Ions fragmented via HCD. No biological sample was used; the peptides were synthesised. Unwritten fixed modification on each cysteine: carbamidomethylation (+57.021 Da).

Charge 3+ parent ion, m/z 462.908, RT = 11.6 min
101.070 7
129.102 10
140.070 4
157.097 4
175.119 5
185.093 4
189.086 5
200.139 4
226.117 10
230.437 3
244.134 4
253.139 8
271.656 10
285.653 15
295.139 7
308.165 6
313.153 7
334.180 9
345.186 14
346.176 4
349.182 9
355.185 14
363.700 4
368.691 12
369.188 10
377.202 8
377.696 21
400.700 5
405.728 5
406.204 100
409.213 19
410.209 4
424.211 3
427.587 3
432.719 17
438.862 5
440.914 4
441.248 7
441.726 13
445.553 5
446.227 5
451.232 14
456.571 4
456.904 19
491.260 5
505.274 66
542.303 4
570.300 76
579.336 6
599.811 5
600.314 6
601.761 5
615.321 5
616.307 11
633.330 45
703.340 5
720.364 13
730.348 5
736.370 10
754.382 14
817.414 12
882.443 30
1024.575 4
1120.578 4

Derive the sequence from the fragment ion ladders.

The precursor has m/z 462.908 and charge 3+, which gives a neutral mass of 1385.702 Da.

y series, read from the C-terminus, beginning at water plus a proton (19.018):
y1 175.119: +156.101 = R
y3 349.182: +174.063 = a mass that would fit S + S
y4 406.204: +57.022 = G
y5 505.274: +99.070 = V
y6 633.330: +128.056 = Q
y7 720.364: +87.034 = S
y8 817.414: +97.050 = P
What is left from the last y ion to MH+: 569.30 = a gap that this step does not resolve

With a proton (1.007) as the starting point, the b ladder from the N-terminus reads:
b2 189.086: +188.079 = a gap that could be G + M, or S + T
b3 345.186: +156.100 = R
b5 570.300: +225.114 = a gap that could be P + Q
b7 754.382: +184.082 = a gap that could be P + S
b8 882.443: +128.061 = Q

Result: {188.079}R{225.114}PSQVG{174.063}R, incomplete where a mass is shown.

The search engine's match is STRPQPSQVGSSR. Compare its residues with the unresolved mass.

ST accounts for the 188.079 gap (calc. 188.080).
PQ accounts for the 225.114 gap (calc. 225.111).
SS accounts for the 174.063 gap (calc. 174.064).
Total: 1385.701 Da calculated, 1385.702 Da from the precursor.

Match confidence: 99%
Annotated peaks: {"y4+": 406.20, "b5+": 570.30, "y5+": 505.27, "y6+": 633.33, "b8+": 882.44, "b7++": 377.70, "p-H2O+++": 456.90, "y8++": 409.21, "b8-H2O++": 432.72, "b5++": 285.65, "b7+": 754.38, "b3+": 345.19, "y7+": 720.36, "b8++": 441.73, "y8+": 817.41, "b7-H2O++": 368.69, "y6-NH3+": 616.31, "b7-H2O+": 736.37, "internal-PQ": 226.12, "internal-VG-CO": 129.10, "b6++": 334.18, "y3+": 349.18, "y5++": 253.14, "internal-QPS-H2O": 295.14, "internal-QPS": 313.15, "imm(Q)": 101.07, "y6-H2O++": 308.17, "b2+": 189.09, "y7-NH3+": 703.34, "y8-NH3++": 400.70, "b9++": 491.26, "y1+": 175.12, "y6-H2O+": 615.32, "internal-PS": 185.09, "a5+": 542.30, "internal-VG": 157.10, "y5-H2O++": 244.13}